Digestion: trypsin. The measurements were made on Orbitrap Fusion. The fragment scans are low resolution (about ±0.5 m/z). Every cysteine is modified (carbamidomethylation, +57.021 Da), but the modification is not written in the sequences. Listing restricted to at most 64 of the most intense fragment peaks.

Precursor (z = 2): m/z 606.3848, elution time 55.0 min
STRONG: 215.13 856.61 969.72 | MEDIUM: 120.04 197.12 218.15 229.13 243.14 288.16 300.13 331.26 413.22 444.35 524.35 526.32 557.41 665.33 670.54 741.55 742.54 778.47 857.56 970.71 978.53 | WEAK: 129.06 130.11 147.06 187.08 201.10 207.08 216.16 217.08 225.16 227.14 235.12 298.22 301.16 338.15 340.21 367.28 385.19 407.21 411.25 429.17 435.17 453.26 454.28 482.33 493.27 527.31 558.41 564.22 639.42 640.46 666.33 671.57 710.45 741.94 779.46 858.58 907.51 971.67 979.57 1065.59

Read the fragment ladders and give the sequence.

For the precursor at m/z 606.3848 in charge state 2+, the neutral mass is 1210.755 Da.

With water plus a proton (19.018) as the starting point, the y ladder from the C-terminus reads:
y1 147.06: +128.04 = K/Q
y2 218.15: +71.09 = A
y3 331.26: +113.11 = L/I
y4 444.35: +113.09 = L/I
y5 557.41: +113.06 = L/I
y6 670.54: +113.13 = L/I
y7 741.55: +71.01 = A
y8 856.61: +115.06 = D
y9 969.72: +113.11 = L/I
From the last y ion to the intact peptide (MH+): 242.04 = tentatively E + L/I, or K/Q + N, order unknown

b series (read from the N-terminus; start 1.007, a proton):
b2 243.14: +242.13 = tentatively E + L/I, or K/Q + N, order unknown
b? 1065.59: +822.45 = an unread stretch
Going from the last b ion to the whole peptide (MH+ minus water): 128.16 = K/Q

So far the sequence reads <242.13>LDALLLLA(K/Q), with masses in place of the unread parts. Read L as L or I.

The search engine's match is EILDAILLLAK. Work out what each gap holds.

The gap of 242.13 is EI, calculated 242.127.
Total: 1210.754 Da calculated, 1210.755 Da from the precursor.

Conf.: high
Ions assigned:
129.06 → y1-H2O+
147.06 → y1+
201.10 → y2-NH3+
215.13 → a2+
218.15 → y2+
225.16 → b2-H2O+
243.14 → b2+
331.26 → y3+
338.15 → b3-H2O+
444.35 → y4+
453.26 → b4-H2O+
524.35 → b5-H2O+
557.41 → y5+
558.41 → y5+ 13C
670.54 → y6+
671.57 → y6+ 13C
741.55 → y7+
856.61 → y8+
857.56 → y8+ 13C
969.72 → y9+
970.71 → y9+ 13C
1065.59 → b10+